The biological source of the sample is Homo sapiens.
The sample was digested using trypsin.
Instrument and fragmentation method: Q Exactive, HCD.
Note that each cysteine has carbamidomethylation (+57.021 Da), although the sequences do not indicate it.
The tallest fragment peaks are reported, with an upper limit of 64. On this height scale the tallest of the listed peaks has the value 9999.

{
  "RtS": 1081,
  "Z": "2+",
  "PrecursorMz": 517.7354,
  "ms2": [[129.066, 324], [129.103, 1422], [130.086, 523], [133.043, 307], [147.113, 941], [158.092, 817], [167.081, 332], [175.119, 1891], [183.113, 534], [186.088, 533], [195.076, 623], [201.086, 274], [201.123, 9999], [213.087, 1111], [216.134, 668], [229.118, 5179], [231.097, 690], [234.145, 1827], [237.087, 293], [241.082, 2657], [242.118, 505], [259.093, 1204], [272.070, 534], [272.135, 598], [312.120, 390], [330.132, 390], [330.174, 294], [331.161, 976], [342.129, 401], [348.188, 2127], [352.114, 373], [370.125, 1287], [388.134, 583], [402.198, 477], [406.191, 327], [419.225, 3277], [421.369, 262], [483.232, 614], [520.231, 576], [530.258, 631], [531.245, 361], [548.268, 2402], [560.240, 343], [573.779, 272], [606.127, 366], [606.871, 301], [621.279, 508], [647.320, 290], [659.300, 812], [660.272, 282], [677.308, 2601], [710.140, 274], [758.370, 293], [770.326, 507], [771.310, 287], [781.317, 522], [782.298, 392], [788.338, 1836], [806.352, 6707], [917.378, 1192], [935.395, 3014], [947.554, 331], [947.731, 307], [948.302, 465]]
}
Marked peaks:
- y1, 147.113
- y2, 234.145
- y3, 348.188
- y4, 419.225
- y5, 548.268
- y6, 677.308
- y7, 806.352
- y8, 935.395
- b2, 229.118
- y1-H2O, 129.103
- y1-NH3, 130.086
- y2-H2O, 216.134
- y3-H2O, 330.174
- y3-NH3, 331.161
- y4-NH3, 402.198
- y5-H2O, 530.258
- y5-NH3, 531.245
- y6-H2O, 659.300
- y7-H2O, 788.338
- y8-H2O, 917.378
- a2, 201.123
- int(AN-CO), 158.092
- int(AN), 186.088
- int(EA), 201.086
- int(EE-CO), 231.097
- int(EE-H2O), 241.082
- int(EE), 259.093
- int(EEA-H2O), 312.120
- int(EEA), 330.132
- int(EEE-H2O), 370.125
- int(EEE), 388.134
Match: VEEEEANSK
How sure: 99%
Chemical formula: C41H67N11O20
Monoisotopic mass: 1033.4564 Da
Mass error: -0.1 ppm
Cleavages seen: 8 of 8
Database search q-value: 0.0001
Order not shown by the fragments: none